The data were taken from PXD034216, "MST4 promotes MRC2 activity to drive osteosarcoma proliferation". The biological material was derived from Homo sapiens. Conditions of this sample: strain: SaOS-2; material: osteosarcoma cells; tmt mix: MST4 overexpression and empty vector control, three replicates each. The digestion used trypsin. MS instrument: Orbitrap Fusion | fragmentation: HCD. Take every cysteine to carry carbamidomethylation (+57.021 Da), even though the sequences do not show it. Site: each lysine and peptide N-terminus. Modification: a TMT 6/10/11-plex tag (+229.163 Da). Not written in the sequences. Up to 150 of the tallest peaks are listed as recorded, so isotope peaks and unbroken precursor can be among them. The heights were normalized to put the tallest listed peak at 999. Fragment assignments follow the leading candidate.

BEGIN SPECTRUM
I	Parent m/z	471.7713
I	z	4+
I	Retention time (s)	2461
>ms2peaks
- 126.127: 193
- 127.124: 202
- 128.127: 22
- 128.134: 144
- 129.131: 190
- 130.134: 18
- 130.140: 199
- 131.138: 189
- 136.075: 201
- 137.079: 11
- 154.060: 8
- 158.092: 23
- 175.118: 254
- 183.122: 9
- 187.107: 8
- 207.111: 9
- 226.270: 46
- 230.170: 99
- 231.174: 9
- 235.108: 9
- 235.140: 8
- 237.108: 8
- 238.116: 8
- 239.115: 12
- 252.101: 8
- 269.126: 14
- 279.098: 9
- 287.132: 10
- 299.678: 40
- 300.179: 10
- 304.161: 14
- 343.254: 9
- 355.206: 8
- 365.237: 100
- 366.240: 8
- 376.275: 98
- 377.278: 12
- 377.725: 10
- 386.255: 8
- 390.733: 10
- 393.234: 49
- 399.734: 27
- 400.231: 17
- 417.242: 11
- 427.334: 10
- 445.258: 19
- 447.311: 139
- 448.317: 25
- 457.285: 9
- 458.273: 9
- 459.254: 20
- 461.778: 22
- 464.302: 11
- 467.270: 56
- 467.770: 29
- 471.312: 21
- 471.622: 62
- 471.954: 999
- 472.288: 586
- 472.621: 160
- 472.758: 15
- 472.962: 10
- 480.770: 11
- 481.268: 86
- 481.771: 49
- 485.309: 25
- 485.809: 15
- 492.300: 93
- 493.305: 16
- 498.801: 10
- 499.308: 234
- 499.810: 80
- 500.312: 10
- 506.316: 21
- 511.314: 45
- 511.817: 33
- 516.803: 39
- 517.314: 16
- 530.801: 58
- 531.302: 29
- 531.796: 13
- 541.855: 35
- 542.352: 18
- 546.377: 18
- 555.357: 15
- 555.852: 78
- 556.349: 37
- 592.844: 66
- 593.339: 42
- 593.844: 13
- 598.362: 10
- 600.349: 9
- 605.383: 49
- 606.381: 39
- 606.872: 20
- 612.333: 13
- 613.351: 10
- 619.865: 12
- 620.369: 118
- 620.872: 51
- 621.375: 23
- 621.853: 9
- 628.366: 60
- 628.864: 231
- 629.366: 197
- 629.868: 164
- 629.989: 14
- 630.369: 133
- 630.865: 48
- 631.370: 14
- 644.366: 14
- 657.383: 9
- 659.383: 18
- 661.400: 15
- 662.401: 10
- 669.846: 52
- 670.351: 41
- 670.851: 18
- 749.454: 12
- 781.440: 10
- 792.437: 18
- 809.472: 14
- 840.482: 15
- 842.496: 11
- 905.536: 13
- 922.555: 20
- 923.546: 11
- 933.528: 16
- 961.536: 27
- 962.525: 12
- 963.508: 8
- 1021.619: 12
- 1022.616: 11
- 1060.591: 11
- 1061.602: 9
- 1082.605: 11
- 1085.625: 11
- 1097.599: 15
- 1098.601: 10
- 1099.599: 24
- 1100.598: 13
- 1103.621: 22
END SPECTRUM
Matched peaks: 376.275 is y1; 447.311 is y2; 546.377 is y3; 661.400 is y4; 923.546 is y6; 299.678 is b3^2+; 399.734 is b5^2+; 961.536 is b6; 481.268 is b6^2+; 1060.591 is b7; 530.801 is b7^2+; 612.333 is b8^2+; 669.846 is b9^2+; 905.536 is y6-18; 781.440 is b5-17; 390.733 is b5-18^2+; 933.528 is a6; 467.270 is precursor-18^4+; 136.075 is imm Y; 230.170 is tag ion; 126.127 is reporter; 127.124 is reporter; 128.127 is reporter; 128.134 is reporter; 129.131 is reporter; 130.134 is reporter; 130.140 is reporter; 131.138 is reporter; 137.079 is imm Y isotope; 231.174 is tag ion isotope; 300.179 is b3^2+ isotope; 377.278 is y1 isotope; 448.317 is y2 isotope; 481.771 is b6^2+ isotope; 531.302 is b7^2+ isotope; 662.401 is y4 isotope; 670.351 is b9^2+ isotope; 670.851 is b9^2+ 2nd isotope; 1061.602 is b7 isotope
Shortlist:
1. RPDVTYVYDVAK (prob. 99%)
Chemical formula: C81[13C]8H140N18[15N]2O24
Monoisotopic mass: 1883.0558 Da
Precursor error: +0.1 ppm
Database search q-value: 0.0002
From protein: Serine/threonine-protein kinase Nek7 (NEK7, Q8TDX7)
Precursor neutral mass: 1883.056 Da